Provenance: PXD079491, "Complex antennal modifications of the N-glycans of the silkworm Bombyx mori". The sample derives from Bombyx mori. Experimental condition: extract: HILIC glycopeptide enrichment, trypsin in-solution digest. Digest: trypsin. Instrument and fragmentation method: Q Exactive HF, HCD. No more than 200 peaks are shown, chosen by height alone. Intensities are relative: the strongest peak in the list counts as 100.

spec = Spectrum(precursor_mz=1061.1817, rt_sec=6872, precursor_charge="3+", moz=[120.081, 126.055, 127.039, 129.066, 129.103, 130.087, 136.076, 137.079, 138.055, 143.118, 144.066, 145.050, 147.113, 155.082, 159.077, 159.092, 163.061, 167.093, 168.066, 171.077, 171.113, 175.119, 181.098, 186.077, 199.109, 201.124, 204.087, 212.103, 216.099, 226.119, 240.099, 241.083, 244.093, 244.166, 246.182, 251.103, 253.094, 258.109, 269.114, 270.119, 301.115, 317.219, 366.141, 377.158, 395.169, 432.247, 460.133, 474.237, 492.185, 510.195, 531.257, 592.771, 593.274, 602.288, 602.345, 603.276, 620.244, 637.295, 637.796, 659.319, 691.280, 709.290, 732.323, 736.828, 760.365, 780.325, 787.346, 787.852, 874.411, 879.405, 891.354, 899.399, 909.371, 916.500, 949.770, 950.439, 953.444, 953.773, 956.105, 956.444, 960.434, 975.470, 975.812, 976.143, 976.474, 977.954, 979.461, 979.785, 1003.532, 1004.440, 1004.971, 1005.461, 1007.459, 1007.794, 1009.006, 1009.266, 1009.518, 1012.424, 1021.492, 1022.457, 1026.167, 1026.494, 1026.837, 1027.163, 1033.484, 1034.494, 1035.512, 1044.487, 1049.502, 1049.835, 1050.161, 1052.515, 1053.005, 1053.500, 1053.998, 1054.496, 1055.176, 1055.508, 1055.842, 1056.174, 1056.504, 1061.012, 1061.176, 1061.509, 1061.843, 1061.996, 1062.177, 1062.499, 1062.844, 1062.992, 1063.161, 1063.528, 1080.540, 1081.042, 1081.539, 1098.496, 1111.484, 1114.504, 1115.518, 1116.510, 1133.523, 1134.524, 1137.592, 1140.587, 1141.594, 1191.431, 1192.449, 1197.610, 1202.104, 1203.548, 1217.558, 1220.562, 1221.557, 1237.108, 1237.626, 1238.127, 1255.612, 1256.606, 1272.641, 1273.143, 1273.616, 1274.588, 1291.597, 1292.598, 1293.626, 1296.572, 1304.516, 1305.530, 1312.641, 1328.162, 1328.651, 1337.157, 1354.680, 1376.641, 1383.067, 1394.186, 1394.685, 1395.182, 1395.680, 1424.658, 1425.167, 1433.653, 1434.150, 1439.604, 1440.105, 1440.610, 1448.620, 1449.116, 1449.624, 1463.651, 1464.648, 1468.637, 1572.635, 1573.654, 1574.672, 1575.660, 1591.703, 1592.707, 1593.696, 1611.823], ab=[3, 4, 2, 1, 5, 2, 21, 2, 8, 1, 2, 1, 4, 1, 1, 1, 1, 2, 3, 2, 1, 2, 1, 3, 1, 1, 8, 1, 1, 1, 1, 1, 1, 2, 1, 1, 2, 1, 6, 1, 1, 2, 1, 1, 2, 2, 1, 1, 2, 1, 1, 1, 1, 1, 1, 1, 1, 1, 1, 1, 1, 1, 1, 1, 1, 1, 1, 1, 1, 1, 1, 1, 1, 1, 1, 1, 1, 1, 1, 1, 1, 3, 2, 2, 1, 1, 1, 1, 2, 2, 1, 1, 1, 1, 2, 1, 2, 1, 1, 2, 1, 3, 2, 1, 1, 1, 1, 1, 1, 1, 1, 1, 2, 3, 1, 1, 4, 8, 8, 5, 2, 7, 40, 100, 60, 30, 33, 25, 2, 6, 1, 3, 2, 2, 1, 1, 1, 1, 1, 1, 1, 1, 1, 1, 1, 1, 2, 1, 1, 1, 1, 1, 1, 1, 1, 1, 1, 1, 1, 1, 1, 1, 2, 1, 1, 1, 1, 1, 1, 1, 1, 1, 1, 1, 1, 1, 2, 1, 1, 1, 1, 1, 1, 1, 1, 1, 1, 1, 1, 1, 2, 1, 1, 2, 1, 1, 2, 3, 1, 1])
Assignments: y(1) +K = 147.11, y(2) +V = 246.18, y(3) +A = 317.22, y(4) +D = 432.25, y(8) = 916.50, y(9) +S = 1003.53, y(10) +H = 1140.59, y(11) +D = 1255.61, y(12) +V = 1354.68, y(20)++ = 1080.54, y(23)++ +AEI = 1237.11, y(24)++ +A = 1272.64, y(26)++ +DQ = 1394.19, y(27)+++ +H = 975.47, b(2) +EQ = 258.11, b(3) +H = 395.17, b(4) +D = 510.20, b(6) +QA = 709.29, b(7) +A = 780.33, b(8) +E = 909.37, b(9) +I = 1022.46, b(13)++ = 736.83, b(21)++ = 1133.52, y(1)-H2O = 129.10, y(1)-NH3 = 130.09, y(25)-NH3++ = 1328.16, b(2)-H2O = 240.10, b(2)-NH3 = 241.08, b(3)-H2O = 377.16, b(4)-H2O = 492.19, b(5)-H2O = 620.24, b(6)-H2O = 691.28, b(8)-H2O = 891.35, b(9)-H2O = 1004.44, b(22)-H2O++ = 1217.56, p-H2O+++ = 1055.18, p+++ = 1061.18, imm(W) = 159.09, y(27)+++ iso1 = 975.81, y(27)+++ iso2 = 976.14, y(27)+++ iso3 = 976.47, p-H2O+++ iso1 = 1055.51, p-H2O+++ iso2 = 1055.84, p-H2O+++ iso3 = 1056.17, p+++ iso1 = 1061.51, p+++ iso2 = 1061.84, p+++ iso3 = 1062.18, y(20)++ iso1 = 1081.04, y(20)++ iso2 = 1081.54, y(10) iso1 = 1141.59, y(11) iso1 = 1256.61, y(24)++ iso1 = 1273.14, y(26)++ iso1 = 1394.69, y(26)++ iso2 = 1395.18, y(26)++ iso3 = 1395.68
ID: EQHDQAAEIH[+57.0215]GQAVNAAVDHSWQAVDAVK (0.65); alternatively something else (0.35)
Observed mass: 3180.523 Da